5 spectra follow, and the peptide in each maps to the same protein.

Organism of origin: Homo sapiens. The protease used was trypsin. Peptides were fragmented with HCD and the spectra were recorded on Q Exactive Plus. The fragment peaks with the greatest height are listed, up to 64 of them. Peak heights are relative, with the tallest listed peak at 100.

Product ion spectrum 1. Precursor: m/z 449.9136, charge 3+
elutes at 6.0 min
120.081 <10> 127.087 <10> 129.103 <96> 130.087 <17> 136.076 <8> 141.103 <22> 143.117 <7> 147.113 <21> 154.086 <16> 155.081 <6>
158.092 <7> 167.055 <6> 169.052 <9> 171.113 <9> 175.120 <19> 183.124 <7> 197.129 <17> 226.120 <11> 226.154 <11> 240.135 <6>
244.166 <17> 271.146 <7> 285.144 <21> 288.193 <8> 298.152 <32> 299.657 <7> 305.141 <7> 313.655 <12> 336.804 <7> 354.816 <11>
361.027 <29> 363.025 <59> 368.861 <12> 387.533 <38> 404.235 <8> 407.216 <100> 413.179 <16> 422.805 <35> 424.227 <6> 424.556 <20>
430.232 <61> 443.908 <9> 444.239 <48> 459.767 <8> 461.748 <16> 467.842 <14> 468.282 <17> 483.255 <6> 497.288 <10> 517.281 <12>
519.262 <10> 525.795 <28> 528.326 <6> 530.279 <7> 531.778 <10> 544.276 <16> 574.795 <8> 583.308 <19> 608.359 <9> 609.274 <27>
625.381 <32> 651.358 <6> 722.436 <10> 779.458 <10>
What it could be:
* [Delta:H(2)C(2)]-RDDRGPPQRPK, probability 0.85
Fragment assignments:
m/z 129.103: y1-H2O
m/z 130.087: y1-NH3
m/z 147.113: y1
m/z 183.124: b1
m/z 226.154: y2-H2O
m/z 244.166: y2
m/z 285.144: b4^2+
m/z 298.152: b2
m/z 305.141: b5-NH3^2+
m/z 313.655: b5^2+
m/z 413.179: b3
m/z 443.908: precursor-H2O^3+
m/z 444.239: precursor-NH3^3+
m/z 459.767: y8-NH3^2+
m/z 468.282: y8^2+
m/z 517.281: y9-NH3^2+
m/z 525.795: y9^2+
m/z 528.326: y4
m/z 544.276: b9-NH3^2+
m/z 574.795: y10-NH3^2+
m/z 583.308: y10^2+
m/z 608.359: y5-NH3
m/z 609.274: b5-NH3
m/z 625.381: y5
m/z 722.436: y6
m/z 779.458: y7

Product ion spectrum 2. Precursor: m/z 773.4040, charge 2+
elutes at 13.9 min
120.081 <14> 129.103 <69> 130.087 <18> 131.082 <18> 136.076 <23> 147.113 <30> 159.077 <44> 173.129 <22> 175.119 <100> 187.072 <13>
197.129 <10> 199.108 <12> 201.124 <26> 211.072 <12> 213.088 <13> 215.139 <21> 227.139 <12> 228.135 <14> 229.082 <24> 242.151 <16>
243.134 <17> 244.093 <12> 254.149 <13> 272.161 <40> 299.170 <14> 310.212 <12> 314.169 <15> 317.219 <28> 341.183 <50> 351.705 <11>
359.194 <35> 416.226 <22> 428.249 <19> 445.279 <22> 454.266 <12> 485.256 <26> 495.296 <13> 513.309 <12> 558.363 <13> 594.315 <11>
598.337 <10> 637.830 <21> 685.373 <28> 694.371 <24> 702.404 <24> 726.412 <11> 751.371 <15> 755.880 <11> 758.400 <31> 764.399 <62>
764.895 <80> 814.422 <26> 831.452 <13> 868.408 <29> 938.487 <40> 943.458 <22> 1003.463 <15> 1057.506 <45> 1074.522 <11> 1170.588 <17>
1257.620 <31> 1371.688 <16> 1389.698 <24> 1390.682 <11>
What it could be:
* SALSLNEESLGNRR, probability 0.99
Fragment assignments:
m/z 131.082: a2
m/z 159.077: b2
m/z 173.129: int(LS-CO)
m/z 175.119: y1
m/z 201.124: int(LS)
m/z 228.135: int(LN)
m/z 244.093: int(NE)
m/z 254.149: b3-H2O
m/z 272.161: b3
m/z 341.183: b4-H2O
m/z 359.194: b4
m/z 416.226: y7^2+
m/z 428.249: int(LSLN)
m/z 454.266: b5-H2O
m/z 485.256: y4-NH3
m/z 594.315: y10^2+
m/z 598.337: y5-NH3
m/z 637.830: y11^2+
m/z 685.373: y6-NH3
m/z 694.371: y12^2+
m/z 702.404: y6
m/z 764.399: precursor-H2O^2+
m/z 764.895: precursor-NH3^2+
m/z 814.422: y7-NH3
m/z 831.452: y7
m/z 943.458: y8-NH3
m/z 1057.506: y9-NH3
m/z 1074.522: y9
m/z 1170.588: y10-NH3
m/z 1257.620: y11-NH3
m/z 1371.688: b13

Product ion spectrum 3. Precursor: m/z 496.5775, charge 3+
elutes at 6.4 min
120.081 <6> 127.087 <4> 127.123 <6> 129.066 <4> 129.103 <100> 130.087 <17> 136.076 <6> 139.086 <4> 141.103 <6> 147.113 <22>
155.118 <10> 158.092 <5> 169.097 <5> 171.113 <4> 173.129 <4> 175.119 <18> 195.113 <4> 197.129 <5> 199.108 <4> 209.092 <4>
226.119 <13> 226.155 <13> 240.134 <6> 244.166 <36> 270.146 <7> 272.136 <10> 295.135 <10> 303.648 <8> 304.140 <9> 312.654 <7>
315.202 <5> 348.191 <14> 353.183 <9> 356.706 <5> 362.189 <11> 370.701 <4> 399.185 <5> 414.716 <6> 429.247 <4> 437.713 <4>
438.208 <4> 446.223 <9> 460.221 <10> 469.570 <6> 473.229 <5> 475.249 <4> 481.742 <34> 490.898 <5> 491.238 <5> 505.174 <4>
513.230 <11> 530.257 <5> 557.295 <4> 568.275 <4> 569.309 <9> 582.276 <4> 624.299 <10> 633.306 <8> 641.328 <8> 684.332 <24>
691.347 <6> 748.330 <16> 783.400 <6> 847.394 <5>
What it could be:
* [Delta:H(2)C(2)]-KDENKVDGM[Oxidation]NAPK, probability 0.90
Fragment assignments:
m/z 127.123: a1
m/z 129.103: y1-H2O
m/z 130.087: y1-NH3
m/z 147.113: y1
m/z 155.118: b1
m/z 226.155: y2-H2O
m/z 244.166: y2
m/z 270.146: b2
m/z 312.654: b5-NH3^2+
m/z 315.202: y3
m/z 362.189: b6-NH3^2+
m/z 370.701: b6^2+
m/z 399.185: b3
m/z 429.247: y4
m/z 490.898: precursor-NH3^3+
m/z 513.230: b4
m/z 569.309: y6-CH4SO
m/z 624.299: b5-NH3
m/z 633.306: y6
m/z 641.328: b5
m/z 684.332: y7-CH4SO
m/z 748.330: y7
m/z 783.400: y8-CH4SO
m/z 847.394: y8

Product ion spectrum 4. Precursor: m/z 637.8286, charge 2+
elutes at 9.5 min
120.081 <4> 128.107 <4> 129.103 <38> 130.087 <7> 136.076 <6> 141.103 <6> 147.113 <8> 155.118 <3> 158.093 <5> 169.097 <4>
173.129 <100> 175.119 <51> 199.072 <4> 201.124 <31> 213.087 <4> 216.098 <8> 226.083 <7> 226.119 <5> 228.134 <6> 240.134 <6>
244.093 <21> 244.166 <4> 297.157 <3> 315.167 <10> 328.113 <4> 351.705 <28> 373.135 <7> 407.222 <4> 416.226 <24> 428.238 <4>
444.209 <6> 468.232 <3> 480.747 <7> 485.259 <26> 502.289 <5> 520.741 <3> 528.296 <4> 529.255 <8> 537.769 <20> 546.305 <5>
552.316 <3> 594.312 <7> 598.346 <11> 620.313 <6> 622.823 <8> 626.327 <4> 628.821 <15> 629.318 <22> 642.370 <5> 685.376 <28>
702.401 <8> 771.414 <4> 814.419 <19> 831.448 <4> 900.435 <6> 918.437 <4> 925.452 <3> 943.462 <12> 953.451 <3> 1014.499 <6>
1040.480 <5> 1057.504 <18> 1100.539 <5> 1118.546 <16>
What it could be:
* SLNEESLGNRR, probability 0.99
Fragment assignments:
m/z 158.093: y1-NH3
m/z 173.129: a2
m/z 175.119: y1
m/z 201.124: b2
m/z 216.098: int(NE-CO)
m/z 226.083: int(NE-H2O)
m/z 228.134: int(LN)
m/z 244.093: int(NE)
m/z 297.157: b3-H2O
m/z 315.167: b3
m/z 351.705: y6^2+
m/z 373.135: int(NEE)
m/z 407.222: y7-H2O^2+
m/z 416.226: y7^2+
m/z 428.238: y3-NH3
m/z 444.209: b4
m/z 480.747: y8^2+
m/z 485.259: y4-NH3
m/z 502.289: y4
m/z 529.255: y9-NH3^2+
m/z 537.769: y9^2+
m/z 594.312: y10^2+
m/z 598.346: y5-NH3
m/z 628.821: precursor-H2O^2+
m/z 629.318: precursor-NH3^2+
m/z 685.376: y6-NH3
m/z 702.401: y6
m/z 814.419: y7-NH3
m/z 831.448: y7
m/z 943.462: y8-NH3
m/z 1057.504: y9-NH3
m/z 1100.539: b10

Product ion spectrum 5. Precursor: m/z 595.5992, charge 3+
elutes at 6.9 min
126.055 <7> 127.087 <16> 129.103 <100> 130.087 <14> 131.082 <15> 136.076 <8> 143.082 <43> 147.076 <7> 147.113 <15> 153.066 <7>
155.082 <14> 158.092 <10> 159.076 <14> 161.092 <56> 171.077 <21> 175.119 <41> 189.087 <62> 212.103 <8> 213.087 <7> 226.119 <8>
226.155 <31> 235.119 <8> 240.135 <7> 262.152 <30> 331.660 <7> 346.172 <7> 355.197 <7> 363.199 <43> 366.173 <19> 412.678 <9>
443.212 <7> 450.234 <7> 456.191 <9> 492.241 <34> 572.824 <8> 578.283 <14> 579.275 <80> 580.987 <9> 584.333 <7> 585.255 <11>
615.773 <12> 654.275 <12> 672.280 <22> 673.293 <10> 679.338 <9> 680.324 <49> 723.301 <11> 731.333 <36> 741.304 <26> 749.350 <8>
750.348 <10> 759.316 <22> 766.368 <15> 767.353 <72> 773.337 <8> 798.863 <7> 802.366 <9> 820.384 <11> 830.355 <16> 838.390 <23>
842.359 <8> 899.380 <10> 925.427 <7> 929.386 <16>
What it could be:
* STPKEDDSSASTSQ[Deamidated]STR, probability 0.99
Fragment assignments:
m/z 131.082: int(SA-CO)
m/z 158.092: y1-NH3
m/z 159.076: int(SA)
m/z 161.092: a2
m/z 171.077: b2-H2O
m/z 175.119: y1
m/z 189.087: b2
m/z 226.155: int(PK)
m/z 331.660: y6-H2O^2+
m/z 346.172: y3-NH3
m/z 355.197: int(PKE)
m/z 363.199: y3
m/z 492.241: y4
m/z 579.275: y5
m/z 585.255: int(PKEDD)
m/z 672.280: int(PKEDDS)
m/z 680.324: y6
m/z 749.350: y7-H2O
m/z 767.353: y7
m/z 773.337: b7
m/z 798.863: y15^2+
m/z 820.384: y8-H2O
m/z 838.390: y8
m/z 842.359: b8-H2O
m/z 925.427: y9
m/z 929.386: b9-H2O

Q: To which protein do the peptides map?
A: Eukaryotic translation initiation factor 4B (EIF4B, P23588).

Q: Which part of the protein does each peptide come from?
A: SALSLNEESLGNRR (152-165), SLNEESLGNRR (155-165), RDDRGPPQRPK (323-333), STPKEDDSSASTSQSTR (340-356), KDENKVDGMNAPK (525-537).

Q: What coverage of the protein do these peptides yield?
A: Of 611 residues, they cover 55 (9%).